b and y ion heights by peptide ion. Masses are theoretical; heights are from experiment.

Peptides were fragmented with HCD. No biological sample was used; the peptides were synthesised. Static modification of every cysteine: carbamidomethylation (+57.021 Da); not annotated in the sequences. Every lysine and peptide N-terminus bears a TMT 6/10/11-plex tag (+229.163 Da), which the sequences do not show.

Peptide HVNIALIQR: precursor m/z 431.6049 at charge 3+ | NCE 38
- (175.119 28.0) y1+
- (184.118 10.0) b1++
- (233.652 7.0) b2++
- (290.674 93.0) b3++
- (303.178 14.0) y2+
- (347.216 7.0) b4++
- (367.229 100.0) b1+
- (382.734 2.0) b5++
- (416.262 27.0) y3+
- (466.298 35.0) b2+
- (529.346 50.0) y4+
- (580.340 51.0) b3+
- (600.383 52.0) y5+
- (693.424 4.0) b4+
- (713.467 9.0) y6+
- (764.462 4.0) b5+
- (827.510 4.0) y7+

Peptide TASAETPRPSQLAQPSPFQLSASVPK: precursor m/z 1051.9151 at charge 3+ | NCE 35
- (331.218 7.0) b1+
- (376.276 8.0) y1+
- (402.255 5.0) b2+
- (473.328 100.0) y2+
- (489.287 3.0) b3+
- (522.288 3.0) b8++
- (560.324 3.0) b4+
- (572.397 8.0) y3+
- (659.429 11.0) y4+
- (678.359 2.0) b11++
- (689.367 9.0) b5+
- (730.466 7.0) y5+
- (734.901 4.0) b12++
- (743.927 2.0) y12++
- (770.420 9.0) b13++
- (790.414 8.0) b6+
- (817.498 16.0) y6+
- (834.449 27.0) b14++
- (882.976 2.0) b15++
- (926.492 19.0) b16++
- (930.582 7.0) y7+
- (1043.568 2.0) b8+
- (1048.552 8.0) b18++
- (1058.641 3.0) y8+
- (1112.582 15.0) b19++
- (1169.124 6.0) b20++
- (1182.666 2.0) y20++
- (1205.709 1.0) y9+
- (1212.640 5.0) b21++
- (1233.189 2.0) y21++
- (1248.158 4.0) b22++
- (1291.674 7.0) b23++
- (1302.762 5.0) y10+
- (1333.229 2.0) y23++
- (1341.208 3.0) b24++
- (1355.712 2.0) b11+
- (1376.745 2.0) y24++
- (1412.264 1.0) y25++
- (1468.796 2.0) b12+
- (1486.847 5.0) y12+
- (1539.833 4.0) b13+
- (1667.891 11.0) b14+
- (1851.976 4.0) b16+

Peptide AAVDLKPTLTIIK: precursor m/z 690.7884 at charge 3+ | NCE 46
- (301.207 40.0) b1+
- (372.244 47.0) b2+
- (376.276 42.0) y1+
- (471.313 17.0) b3+
- (489.360 32.0) y2+
- (528.845 21.0) b6++
- (577.371 3.0) b7++
- (586.340 100.0) b4+
- (602.444 14.0) y3+
- (627.895 10.0) b8++
- (684.437 6.0) b9++
- (686.471 2.0) y8++
- (699.424 21.0) b5+
- (703.492 14.0) y4+
- (734.961 6.0) b10++
- (743.013 1.0) y9++
- (791.503 2.0) b11++
- (800.526 2.0) y10++
- (816.576 6.0) y5+
- (917.623 4.0) y6+
- (1014.676 17.0) y7+
- (1056.682 4.0) b6+

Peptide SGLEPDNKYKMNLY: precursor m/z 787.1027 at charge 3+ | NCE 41
- (182.081 7.0) y1+
- (317.202 37.0) b1+
- (374.224 56.0) b2+
- (487.308 69.0) b3+
- (616.350 100.0) b4+
- (650.369 9.0) b8++
- (713.403 5.0) b5+
- (731.901 7.0) b9++
- (766.439 22.0) y8++
- (823.952 3.0) y9++
- (828.430 45.0) b6+
- (872.479 11.0) y10++
- (897.507 17.0) y5+
- (942.473 7.0) b7+
- (1060.570 8.0) y6+

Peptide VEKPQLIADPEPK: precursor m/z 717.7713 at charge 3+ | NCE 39
- (237.168 2.0) y2++
- (329.239 7.0) b1+
- (350.216 1.0) y4++
- (376.276 9.0) y1+
- (408.273 11.0) b3++
- (456.800 2.0) b4++
- (458.281 12.0) b2+
- (473.328 100.0) y2+
- (520.829 44.0) b5++
- (577.371 41.0) b6++
- (602.371 5.0) y3+
- (633.913 21.0) b7++
- (669.431 8.0) b8++
- (699.424 67.0) y4+
- (726.945 47.0) b9++
- (814.451 4.0) y5+
- (815.539 6.0) b3+
- (839.993 2.0) b11++
- (885.488 5.0) y6+
- (1040.651 2.0) b5+
- (1153.734 2.0) b6+
- (1266.819 1.0) b7+
- (1452.883 2.0) b9+

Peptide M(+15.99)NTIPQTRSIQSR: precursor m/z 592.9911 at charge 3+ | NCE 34
- (175.119 2.0) y1+
- (536.797 2.0) y9++
- (590.326 1.0) y5+
- (592.296 2.0) b3+
- (593.339 100.0) y10++
- (700.884 2.0) y12++
- (705.380 1.0) b4+

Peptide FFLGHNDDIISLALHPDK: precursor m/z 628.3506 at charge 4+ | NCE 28
- (294.681 56.4) y3++
- (363.211 69.2) y4++
- (376.276 56.4) y1+
- (377.239 5.1) b1+
- (416.239 79.5) b5++
- (419.753 10.3) y5++
- (455.271 10.3) y6++
- (473.261 69.2) b6++
- (491.303 17.9) y2+
- (511.813 10.3) y7++
- (524.307 15.4) b2+
- (530.774 64.1) b7++
- (555.329 53.9) y8++
- (588.288 76.9) b8++
- (606.330 30.8) y14+++
- (611.871 100.0) y9++
- (625.337 23.1) y15+++
- (637.391 17.9) b3+
- (641.682 89.7) b15+++
- (644.830 87.2) b9++
- (668.414 43.6) y10++
- (694.413 84.6) b4+
- (701.372 46.1) b10++
- (712.376 5.1) b17+++
- (725.414 33.3) y4+
- (725.927 35.9) y11++
- (744.888 43.6) b11++
- (783.440 43.6) y12++
- (801.430 17.9) b12++
- (831.471 12.8) b5+
- (836.948 87.2) b13++
- (840.462 51.3) y13++
- (893.490 15.4) b14++
- (909.536 5.1) y6+
- (962.020 2.6) b15++
- (1109.652 2.6) y8+

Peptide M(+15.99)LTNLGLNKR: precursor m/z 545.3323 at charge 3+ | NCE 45
- (175.119 79.0) y1+
- (266.692 7.0) y2++
- (323.714 6.0) y3++
- (377.206 17.0) b1+
- (380.256 4.0) y4++
- (408.766 10.0) y5++
- (465.308 8.0) y6++
- (490.290 10.0) b2+
- (522.330 100.0) y7++
- (532.377 5.0) y2+
- (572.854 28.0) y8++
- (591.337 6.0) b3+
- (629.396 73.0) y9++
- (646.420 8.0) y3+
- (705.380 16.0) b4+
- (759.504 5.0) y4+
- (816.525 37.0) y5+
- (875.486 3.0) b6+
- (929.609 12.0) y6+
- (1043.652 17.0) y7+
- (1144.700 14.0) y8+